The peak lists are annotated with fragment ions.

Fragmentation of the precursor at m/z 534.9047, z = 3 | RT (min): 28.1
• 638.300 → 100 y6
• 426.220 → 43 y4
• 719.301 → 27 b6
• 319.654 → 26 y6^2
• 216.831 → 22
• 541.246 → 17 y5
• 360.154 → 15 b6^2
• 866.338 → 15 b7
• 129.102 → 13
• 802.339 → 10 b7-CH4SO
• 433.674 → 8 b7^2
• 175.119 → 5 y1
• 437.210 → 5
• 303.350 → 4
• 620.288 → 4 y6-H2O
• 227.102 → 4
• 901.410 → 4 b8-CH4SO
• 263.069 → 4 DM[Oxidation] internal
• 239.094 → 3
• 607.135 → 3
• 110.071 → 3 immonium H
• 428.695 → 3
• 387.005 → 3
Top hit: KAEM[Oxidation]QDM[Oxidation]VPDGHGR (90%)
Mods: oxidation on M4 and oxidation on M7
Calculated mass: 1601.6926 Da
Mass error: -0.2 ppm
Matched intensity: 82%
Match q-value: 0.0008
Observed mass: 1601.692 Da
Residues the ladder does not order: K1-D6, G11-G13

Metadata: Experimental condition: organism: microbial mat metagenome (Epsilon- and Gammaproteobacteria); material: filamentous microbial biofilm; setting: shallow-water marine gas vent, about 3 m depth; extract: total protein, Laemmli buffer and urea, in-gel trypsin digest; method: label-free nanoLC-MS/MS, C18, Q Exactive HF, data-dependent acquisition. Digestion enzyme: trypsin.